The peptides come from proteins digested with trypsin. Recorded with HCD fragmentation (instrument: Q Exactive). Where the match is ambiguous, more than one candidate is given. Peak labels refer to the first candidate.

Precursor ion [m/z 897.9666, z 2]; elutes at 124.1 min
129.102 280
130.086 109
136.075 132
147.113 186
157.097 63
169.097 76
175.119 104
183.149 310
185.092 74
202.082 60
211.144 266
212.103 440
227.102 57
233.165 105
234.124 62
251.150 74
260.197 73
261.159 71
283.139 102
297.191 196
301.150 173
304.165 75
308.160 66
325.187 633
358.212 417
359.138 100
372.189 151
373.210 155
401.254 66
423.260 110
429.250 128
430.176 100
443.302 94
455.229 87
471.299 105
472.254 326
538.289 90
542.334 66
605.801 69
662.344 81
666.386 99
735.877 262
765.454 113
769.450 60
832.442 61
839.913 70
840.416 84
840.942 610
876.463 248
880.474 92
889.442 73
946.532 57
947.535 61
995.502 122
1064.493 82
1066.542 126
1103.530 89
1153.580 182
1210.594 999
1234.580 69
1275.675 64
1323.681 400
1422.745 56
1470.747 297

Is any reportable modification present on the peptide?
Yes. On the peptide: carbamylation on the N-terminus.

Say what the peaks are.
y11+ 1210.594; b3+ 325.187; y15++ 840.942; b2+ 212.103; int(PIF) 358.212; y12+ 1323.681; b4+ 472.254; int(PI-CO) 183.149; y13+ 1470.747; y1-H2O+ 129.102; int(PI) 211.144; y13++ 735.877; a3+ 297.191; y1+ 147.113; y10+ 1153.580; imm. Y 136.075; y9+ 1066.542; y8+ 995.502; y6+ 765.454; y3+ 423.260; y1-NH3+ 130.086; int(PIFI) 471.299; int(IF-CO) 233.165; y5+ 666.386; y7+ 880.474; y4+ 538.289; y12++ 662.344; y2+ 260.197; int(IF) 261.159; y11++ 605.801

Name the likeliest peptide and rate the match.
1. [Carbamyl]-APIFIGSADDVKDYLK: 85%

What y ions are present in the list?
y1, y2, y3, y4, y5, y6, y7, y8, y9, y10, y11, y12, y13 and y15.

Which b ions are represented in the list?
b2, b3 and b4.